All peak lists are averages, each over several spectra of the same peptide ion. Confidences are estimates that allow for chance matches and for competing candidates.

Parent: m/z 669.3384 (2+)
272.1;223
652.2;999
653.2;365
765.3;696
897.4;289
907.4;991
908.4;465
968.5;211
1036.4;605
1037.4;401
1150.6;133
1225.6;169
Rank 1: STLEAAISEFNR
How sure: highly likely
Runners-up: -
PTMs: none
Elemental formula: C57H92N16O21
Monoisotopic mass: 1336.6623 Da
Intensity explained: 86%
Backbone bonds with an ion: 4 of 11
Order not fixed by the main ion series: S1-L3, S8-R12
Annotated peaks:
272.1;223 "y2-NH3"
652.2;999 "y5"
653.2;365 "y5 M+1"
765.3;696 "y6"
897.4;289 "none"
907.4;991 "y8"
908.4;465 "y8 M+1"
968.5;211 "none"
1036.4;605 "y9"
1037.4;401 "y9 M+1"
1150.6;133 "none"
1225.6;169 "none"

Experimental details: organism=Zea mays. Fragmented by HCD. Low-resolution MS/MS; allow 0.5 m/z on fragment masses.